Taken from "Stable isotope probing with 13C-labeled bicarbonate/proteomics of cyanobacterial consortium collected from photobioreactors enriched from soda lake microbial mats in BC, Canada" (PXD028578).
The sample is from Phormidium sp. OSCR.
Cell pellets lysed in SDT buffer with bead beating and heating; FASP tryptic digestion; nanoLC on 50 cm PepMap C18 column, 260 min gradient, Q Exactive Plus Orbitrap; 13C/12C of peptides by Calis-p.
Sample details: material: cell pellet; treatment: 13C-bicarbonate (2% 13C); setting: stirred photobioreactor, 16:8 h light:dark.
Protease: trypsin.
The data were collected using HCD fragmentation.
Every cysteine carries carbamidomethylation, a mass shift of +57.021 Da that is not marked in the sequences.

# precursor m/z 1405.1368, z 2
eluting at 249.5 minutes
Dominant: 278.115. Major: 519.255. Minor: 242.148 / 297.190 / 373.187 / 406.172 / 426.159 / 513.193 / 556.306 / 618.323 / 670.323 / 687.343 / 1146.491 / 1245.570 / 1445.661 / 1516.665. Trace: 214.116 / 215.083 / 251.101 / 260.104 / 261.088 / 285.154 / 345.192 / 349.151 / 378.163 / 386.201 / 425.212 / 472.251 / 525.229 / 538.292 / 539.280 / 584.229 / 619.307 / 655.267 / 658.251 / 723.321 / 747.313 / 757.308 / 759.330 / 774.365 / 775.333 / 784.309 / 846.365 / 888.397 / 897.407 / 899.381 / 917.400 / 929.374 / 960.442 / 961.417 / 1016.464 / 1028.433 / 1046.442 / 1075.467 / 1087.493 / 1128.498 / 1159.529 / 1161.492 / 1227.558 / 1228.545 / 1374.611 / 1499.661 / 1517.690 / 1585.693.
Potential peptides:
- NVATGLMSADDAVEAASYFDYVIGAMQ	high, 99%
Elemental formula: C122H185N29O43S2; Calculated mass: 2808.2622 Da; Matched intensity: 71%; Backbone bonds with an ion: 17 of 26; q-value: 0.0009
Peak annotations: 278.12 (y2), 349.15 (y3), 406.17 (y4), 519.26 (y5), 618.32 (y6), 214.12 (b2), 285.15 (b3), 386.20 (b4), 556.31 (b6), 687.34 (b7), 960.44 (b10), 1075.47 (b11), 1146.49 (b12), 1245.57 (b13), 1374.61 (b14), 1445.66 (b15), 1516.67 (b16), 260.10 (y2-H2O), 261.09 (y2-NH3), 425.21 (b5-H2O), 538.29 (b6-H2O), 539.28 (b6-NH3), 670.32 (b7-NH3), 1128.50 (b12-H2O), 1227.56 (b13-H2O), 1228.55 (b13-NH3), 1499.66 (b16-NH3), 1585.69 (b17-H2O), 242.15 (IGA internal), 251.10 (SY internal), 373.19 (IGAM internal), 378.16 (DYV internal), 426.16 (YFD internal), 513.19 (SYFD internal), 525.23 (FDYV internal)